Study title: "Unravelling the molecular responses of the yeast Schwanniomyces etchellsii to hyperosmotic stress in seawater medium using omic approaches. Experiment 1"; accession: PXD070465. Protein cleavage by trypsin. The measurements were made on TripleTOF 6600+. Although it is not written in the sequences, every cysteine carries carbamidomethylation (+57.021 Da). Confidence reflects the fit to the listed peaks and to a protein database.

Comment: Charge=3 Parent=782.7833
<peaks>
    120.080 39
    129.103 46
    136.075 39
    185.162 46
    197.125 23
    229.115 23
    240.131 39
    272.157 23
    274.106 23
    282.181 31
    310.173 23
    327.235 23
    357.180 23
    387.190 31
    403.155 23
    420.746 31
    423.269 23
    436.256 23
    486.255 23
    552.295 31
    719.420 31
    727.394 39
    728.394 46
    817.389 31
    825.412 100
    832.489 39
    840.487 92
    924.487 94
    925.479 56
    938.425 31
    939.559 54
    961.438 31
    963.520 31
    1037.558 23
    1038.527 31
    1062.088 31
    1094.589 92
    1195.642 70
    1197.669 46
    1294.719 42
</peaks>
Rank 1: IVPAIATTTALVTGLVCLELYK (0.90)
Elemental formula: C108H184N24O31S
Precursor mass error: +0.0 ppm
Bonds covered: 9 of 21
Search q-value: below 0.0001
Observed mass: 2345.328 Da
Identified fragments:
m/z 825.412: y6
m/z 924.487: y7
m/z 1094.589: y9
m/z 1195.642: y10
m/z 939.559: b10
m/z 129.103: y1-H2O
m/z 185.162: a2
m/z 1294.719: y11
m/z 136.075: Imm-Y
m/z 282.181: int PAI
m/z 552.295: y4
m/z 1037.558: y8
m/z 310.173: y2